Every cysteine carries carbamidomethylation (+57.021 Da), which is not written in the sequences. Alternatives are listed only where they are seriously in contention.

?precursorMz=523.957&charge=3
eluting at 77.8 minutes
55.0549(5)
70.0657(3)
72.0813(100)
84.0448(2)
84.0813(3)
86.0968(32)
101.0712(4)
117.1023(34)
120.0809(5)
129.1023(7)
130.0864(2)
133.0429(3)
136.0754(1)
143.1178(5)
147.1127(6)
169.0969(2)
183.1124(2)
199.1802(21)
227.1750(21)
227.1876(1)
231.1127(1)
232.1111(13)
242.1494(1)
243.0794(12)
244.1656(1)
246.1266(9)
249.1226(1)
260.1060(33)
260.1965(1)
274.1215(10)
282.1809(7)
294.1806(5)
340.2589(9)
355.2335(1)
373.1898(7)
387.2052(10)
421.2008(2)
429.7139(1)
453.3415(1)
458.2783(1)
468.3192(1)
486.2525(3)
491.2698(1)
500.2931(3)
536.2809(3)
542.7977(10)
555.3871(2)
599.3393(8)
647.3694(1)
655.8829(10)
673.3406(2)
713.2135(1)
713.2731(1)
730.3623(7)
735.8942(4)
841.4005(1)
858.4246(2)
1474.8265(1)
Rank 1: VCLILLQGHNQFK
Confidence in the match: 99%
Competing matches: -
PTMs: only the fixed ones | Share of listed intensity explained: 81% | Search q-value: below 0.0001 | From protein: Phosphotransferase (CNAG_03769, J9VNK3) | Residues: 74-86 | Taxon: Cryptococcus neoformans | Observed mass: 1568.849 Da | Order not fixed by the main ion series: N10-Q11
Identified fragments: 147.1127 (y1), 294.1806 (y2), 536.2809 (y4), 673.3406 (y5), 730.3623 (y6), 858.4246 (y7), 429.7139 (y7²⁺), 486.2525 (y8²⁺), 542.7977 (y9²⁺), 599.3393 (y10²⁺), 655.8829 (y11²⁺), 735.8942 (y12²⁺), 260.1060 (b2), 373.1898 (b3), 129.1023 (y1-H2O), 130.0864 (y1-NH3), 841.4005 (y7-NH3), 421.2008 (y7-NH3²⁺), 647.3694 (y11-NH3²⁺), 232.1111 (a2), 199.1802 (internal-LI-CO), 227.1750 (internal-LI), 242.1494 (internal-LQ), 246.1266 (internal-CL-CO), 274.1215 (internal-CL), 340.2589 (internal-LIL), 355.2335 (internal-LLQ), 387.2052 (internal-CLI), 453.3415 (internal-LILL), 468.3192 (internal-ILLQ), 500.2931 (internal-CLIL), 72.0813 (imm(V)), 84.0448 (imm(Q-NH3)), 84.0813 (imm(K-NH3)), 86.0968 (imm(L/I)), 101.0712 (imm(Q)), 120.0809 (imm(F)), 133.0429 (imm(C(cam)))

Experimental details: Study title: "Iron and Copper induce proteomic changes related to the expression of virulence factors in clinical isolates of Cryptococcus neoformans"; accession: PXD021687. Organism(s): Cryptococcus neoformans VNI. Recorded for this sample: strain: clinical isolate 2807 (VNI); material: cytoplasmic protein extract of yeast cells; medium: minimal medium. Protease used: trypsin. Instrument for these spectra: Q Exactive HF.